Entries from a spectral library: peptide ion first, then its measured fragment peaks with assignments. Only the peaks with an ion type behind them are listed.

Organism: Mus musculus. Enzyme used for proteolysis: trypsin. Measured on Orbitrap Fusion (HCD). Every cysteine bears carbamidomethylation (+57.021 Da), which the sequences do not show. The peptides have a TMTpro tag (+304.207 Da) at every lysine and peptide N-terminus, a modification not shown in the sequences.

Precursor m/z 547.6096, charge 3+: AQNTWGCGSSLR
```
    736.344 100 = y7
    159.092 61 = Imm-W
    504.312 47 = b2
    922.423 39 = y8
    618.357 34 = b3
    376.253 33 = b1
    175.119 23 = y1
    519.291 23 = y5
    679.321 20 = y6
    719.401 19 = b4
    305.216 18 = intact tag
    101.071 9 = Imm-Q
    719.317 9 = y7-NH3
    1023.475 7 = y9
```
Confidence in the match: 99%

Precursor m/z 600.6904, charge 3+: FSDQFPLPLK
```
    661.458 100 = y3
    782.402 90 = b4
    120.081 59 = Imm-F
    929.470 58 = b5
    451.322 57 = y1
    183.150 48 = internal-PL-CO
    654.344 46 = b3
    331.233 30 = y3(2+)
    564.406 26 = y2
    901.475 21 = a5
    452.285 21 = b1
    754.405 15 = a4
    211.145 15 = internal-PL
    305.215 10 = intact tag
    871.596 9 = y5
    539.315 7 = b2
    774.542 7 = y4
    521.304 4 = b2-H2O
    424.289 4 = a1
    1139.608 3 = b7
    101.071 3 = Imm-Q
    636.327 3 = b3-H2O
    245.129 3 = internal-FP
    1026.523 2 = b6
```
Confidence in the match: 99%